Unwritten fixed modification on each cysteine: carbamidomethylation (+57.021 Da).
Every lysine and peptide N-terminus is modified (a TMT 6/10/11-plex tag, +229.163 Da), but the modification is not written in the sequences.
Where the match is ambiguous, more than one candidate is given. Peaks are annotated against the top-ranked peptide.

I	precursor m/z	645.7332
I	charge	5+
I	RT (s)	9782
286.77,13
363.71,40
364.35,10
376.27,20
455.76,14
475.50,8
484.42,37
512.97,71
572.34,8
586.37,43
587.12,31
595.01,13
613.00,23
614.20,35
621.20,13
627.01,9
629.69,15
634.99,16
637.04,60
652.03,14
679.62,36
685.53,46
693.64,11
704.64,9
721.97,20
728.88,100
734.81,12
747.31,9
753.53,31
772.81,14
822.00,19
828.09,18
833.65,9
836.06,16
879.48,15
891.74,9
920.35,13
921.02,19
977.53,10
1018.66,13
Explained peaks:
376.27: y(1) +K
475.50: y(2) +V
572.34: y(3) +P
286.77: y(3)(2+)
363.71: y(5)(2+) +PG
455.76: y(7)(2+) +PS
484.42: y(8)(2+) +G
512.97: y(9)(2+) +G
586.37: y(10)(2+) +F
637.04: y(11)(2+) +T
721.97: y(13)(2+) +GL
587.12: b(9)(2+)
920.35: b(16)(2+)
693.64: b(12)-H3PO4(2+) or y(12)(2+)
Possible sequences:
* GPRPGSLDYS(ph)SGEGLGLTFGGPSPGPVK (low)
* GPRPGSLDY(ph)SSGEGLGLTFGGPSPGPVK (very low)
* GPRPGS(ph)LDYSSGEGLGLTFGGPSPGPVK (very low)
* GPRPGSLDYSS(ph)GEGLGLTFGGPSPGPVK (very low)
These differ only in where the modification sits.
Observed mass: 3223.630 Da

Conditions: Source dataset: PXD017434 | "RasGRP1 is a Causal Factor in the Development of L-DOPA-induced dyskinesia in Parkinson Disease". Derived from Mus musculus. The sample: material: striatum; treatment: L-DOPA; extract: phosphopeptide enrichment (Fe-NTA). The enzyme used for digestion was trypsin. Spectra were recorded on Orbitrap Fusion using CID fragmentation. The fragment scans are low resolution (about ±0.5 m/z).